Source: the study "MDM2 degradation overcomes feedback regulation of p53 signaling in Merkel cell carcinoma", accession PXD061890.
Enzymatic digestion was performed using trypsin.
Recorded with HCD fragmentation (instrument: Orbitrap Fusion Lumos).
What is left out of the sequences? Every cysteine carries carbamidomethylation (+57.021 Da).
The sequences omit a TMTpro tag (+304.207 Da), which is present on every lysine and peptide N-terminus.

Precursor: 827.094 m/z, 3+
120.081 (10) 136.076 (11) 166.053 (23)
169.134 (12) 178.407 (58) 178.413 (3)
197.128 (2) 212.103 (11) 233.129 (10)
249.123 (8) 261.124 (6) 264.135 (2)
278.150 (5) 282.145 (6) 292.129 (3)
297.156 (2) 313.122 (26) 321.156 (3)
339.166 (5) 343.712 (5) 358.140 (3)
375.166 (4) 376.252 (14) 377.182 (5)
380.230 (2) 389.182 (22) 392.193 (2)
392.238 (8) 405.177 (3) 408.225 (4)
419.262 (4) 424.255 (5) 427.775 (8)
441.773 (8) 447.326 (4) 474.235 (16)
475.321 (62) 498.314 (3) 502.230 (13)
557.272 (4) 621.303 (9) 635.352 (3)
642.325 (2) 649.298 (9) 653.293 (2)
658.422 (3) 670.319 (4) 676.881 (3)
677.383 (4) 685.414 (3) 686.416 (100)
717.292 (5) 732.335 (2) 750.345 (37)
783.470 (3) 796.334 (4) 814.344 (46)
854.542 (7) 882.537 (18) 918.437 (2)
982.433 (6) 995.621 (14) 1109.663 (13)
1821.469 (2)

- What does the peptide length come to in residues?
  20 residues long.

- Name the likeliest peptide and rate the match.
  - AVPNPVINPYQPAPPSGYFM(ox) (confidence 99%)

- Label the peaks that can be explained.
  686.416 [b_4], 475.321 [b_2], 814.344 [y_7], 750.345 [y_7-CH4SO], 313.122 [y_2], 166.053 [y_1], 389.182 [internal PYQ], 882.537 [b_6], 376.252 [b_1], 995.621 [b_7], 1109.663 [b_8], 502.230 [internal PPSGY], 169.134 [internal VP-CO], 212.103 [internal PN], 136.076 [imm. Y], 120.081 [imm. F], 233.129 [internal PY-CO], 649.298 [internal PPSGYF], 249.123 [y_2-CH4SO], 854.542 [a_6], 282.145 [internal PPS], 261.124 [internal PY], 982.433 [y_9], 339.166 [internal PPSG], 424.255 [internal NPVI], 717.292 [y_6], 796.334 [y_7-H2O], 375.166 [internal NPY], 447.326 [a_2], 557.272 [internal PYQPA], 408.225 [internal VPNP], 292.129 [internal YQ], 635.352 [internal PNPVIN], 783.470 [b_5], 405.177 [internal PSGY], 658.422 [a_4], 297.156 [internal QPA], 653.293 [y_6-CH4SO], 918.437 [y_9-CH4SO], 197.128 [internal VP], 264.135 [internal YQ-CO]

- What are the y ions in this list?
  y1, y2, y6, y7 and y9.